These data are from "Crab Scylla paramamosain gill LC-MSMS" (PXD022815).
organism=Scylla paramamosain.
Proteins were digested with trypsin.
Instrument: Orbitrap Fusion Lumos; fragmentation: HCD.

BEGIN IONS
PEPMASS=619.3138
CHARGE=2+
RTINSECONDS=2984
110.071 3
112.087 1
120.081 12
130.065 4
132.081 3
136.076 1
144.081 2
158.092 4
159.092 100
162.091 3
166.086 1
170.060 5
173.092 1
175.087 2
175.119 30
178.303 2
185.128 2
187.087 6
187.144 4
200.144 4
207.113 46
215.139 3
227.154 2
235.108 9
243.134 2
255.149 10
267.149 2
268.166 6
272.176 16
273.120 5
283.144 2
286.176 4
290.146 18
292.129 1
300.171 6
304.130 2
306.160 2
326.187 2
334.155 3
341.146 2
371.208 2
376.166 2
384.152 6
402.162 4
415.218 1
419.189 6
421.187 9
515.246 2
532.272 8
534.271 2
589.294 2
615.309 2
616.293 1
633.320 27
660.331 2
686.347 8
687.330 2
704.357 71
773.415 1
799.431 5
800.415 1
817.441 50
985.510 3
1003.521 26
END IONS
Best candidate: SFWLATIEDR
Certainty: 99%
Competing matches: -
Modifications: none | Calculated monoisotopic mass: 1236.6139 Da | Error: -0.7 ppm | Intensity explained: 88% | Bond coverage: 8 of 9 | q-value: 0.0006 | Observed mass: 1236.613 Da | Termini: one end was not made by the enzyme | Residues the ladder does not order: S1-F2
Assigned peaks:
ion	m/z
Imm-R-NH3	112.09
Imm-F	120.08
y_1-NH3	158.09
Imm-W	159.09
int. AT	173.09
y_1	175.12
int. LA	185.13
int. TI-CO	187.14
a_2	207.11
int. TI	215.14
b_2	235.11
int. IE	243.13
int. LAT-H2O	268.17
int. WL-CO	272.18
y_2-NH3	273.12
int. LAT	286.18
y_2	290.15
int. WL	300.17
int. FW-CO	306.16
int. FW	334.16
int. WLA	371.21
y_3-NH3	402.16
int. ATIE	415.22
y_3	419.19
b_3	421.19
y_4-NH3	515.25
y_4	532.27
b_4	534.27
y_5-H2O	615.31
y_5-NH3	616.29
y_5	633.32
y_6-H2O	686.35
y_6-NH3	687.33
y_6	704.36
y_7-H2O	799.43
y_7-NH3	800.42
y_7	817.44
y_8-H2O	985.51
y_8	1003.52